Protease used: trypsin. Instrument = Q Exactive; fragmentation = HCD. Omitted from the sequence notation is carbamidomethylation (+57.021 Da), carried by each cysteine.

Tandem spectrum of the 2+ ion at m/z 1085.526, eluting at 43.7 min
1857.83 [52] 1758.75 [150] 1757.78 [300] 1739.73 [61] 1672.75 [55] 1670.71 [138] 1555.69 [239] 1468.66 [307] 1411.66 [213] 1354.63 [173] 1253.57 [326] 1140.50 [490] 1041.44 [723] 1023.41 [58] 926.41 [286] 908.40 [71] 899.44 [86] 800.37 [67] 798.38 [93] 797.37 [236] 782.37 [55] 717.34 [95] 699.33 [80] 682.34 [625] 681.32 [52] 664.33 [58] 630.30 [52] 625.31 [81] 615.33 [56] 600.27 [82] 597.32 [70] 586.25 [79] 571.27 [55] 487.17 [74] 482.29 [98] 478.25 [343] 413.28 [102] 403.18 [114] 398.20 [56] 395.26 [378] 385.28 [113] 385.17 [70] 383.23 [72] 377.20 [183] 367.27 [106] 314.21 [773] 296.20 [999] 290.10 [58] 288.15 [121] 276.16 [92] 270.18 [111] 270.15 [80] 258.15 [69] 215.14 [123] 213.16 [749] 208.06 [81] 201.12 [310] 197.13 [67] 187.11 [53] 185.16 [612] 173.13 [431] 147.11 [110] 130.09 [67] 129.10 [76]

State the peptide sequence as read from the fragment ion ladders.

The precursor has m/z 1085.526 and charge 2+, which gives a neutral mass of 2169.037 Da.

y ions read from the C-terminal end; the starting point is water plus a proton (19.018):
y1 147.11: +128.09 = K
y2 276.16: +129.05 = E
y3 377.20: +101.04 = T
y4 478.25: +101.05 = T
y5 625.31: +147.06 = F
y6 682.34: +57.03 = G
y7 797.37: +115.03 = D
y8 926.41: +129.04 = E
y9 1041.44: +115.03 = D
y10 1140.50: +99.06 = V
y11 1253.57: +113.07 = L/I
y12 1354.63: +101.06 = T
y13 1411.66: +57.03 = G
y(n) 1757.78: +346.12 = a gap that fits C(+57.02) + W (order open)
The gap from the last y ion to the whole peptide (MH+) is 412.26, which corresponds to a gap that this step does not resolve

b fragments, read from the N-terminus, starting with one proton (1.007):
b2 213.16: +212.15 = a gap that fits L/I + V (order open)
b3 314.21: +101.05 = T
b4 413.28: +99.07 = V
b6 615.33: +202.05 = a gap that fits D + S (order open)

Between the cleavages of b 615.33 and y 1411.66, by the precursor mass: 144.06 = a gap that fits G + S (order open)

These steps get as far as <gap 212.15>TV<gap 202.05><gap 144.06>GTLVDEDGFTTEK, leaving the gaps open. L stands for leucine or isoleucine, which have the same mass.

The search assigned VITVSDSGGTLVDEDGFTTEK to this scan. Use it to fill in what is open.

VI accounts for the 212.15 gap (calc. 212.152).
SD accounts for the 202.05 gap (calc. 202.059).
SG accounts for the 144.06 gap (calc. 144.053).
Calculated mass 2169.032 Da; observed 2169.037 Da.

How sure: 99%
Peak annotations: 296.20: b3-18 | 314.21: b3 | 213.16: b2 | 1041.44: y9 | 682.34: y6 | 185.16: a2 | 1140.50: y10 | 173.13: int(TV-28) | 395.26: b4-18 | 478.25: y4 | 1253.57: y11 | 201.12: int(TV) | 1468.66: y14 | 1757.78: y17 | 926.41: y8 | 1555.69: y15 | 797.37: y7 | 1411.66: y13 | 377.20: y3 | 1354.63: y12 | 1670.71: y16 | 215.14: int(IT) | 288.15: int(TVS) | 403.18: int(TVSD) | 385.28: a4 | 147.11: y1 | 413.28: b4 | 482.29: b5-18 | 276.16: y2 | 899.44: b10-18 | 625.31: y5 | 270.15: int(TVS-18) | 129.10: y1-18 | 908.40: y8-18 | 597.32: b6-18 | 258.15: y2-18 | 130.09: y1-17 | 197.13: int(IT-18) | 1739.73: y17-18 | 1023.41: y9-18 | 290.10: int(SDS) | 664.33: y6-18 | 615.33: b6 | 187.11: int(VS)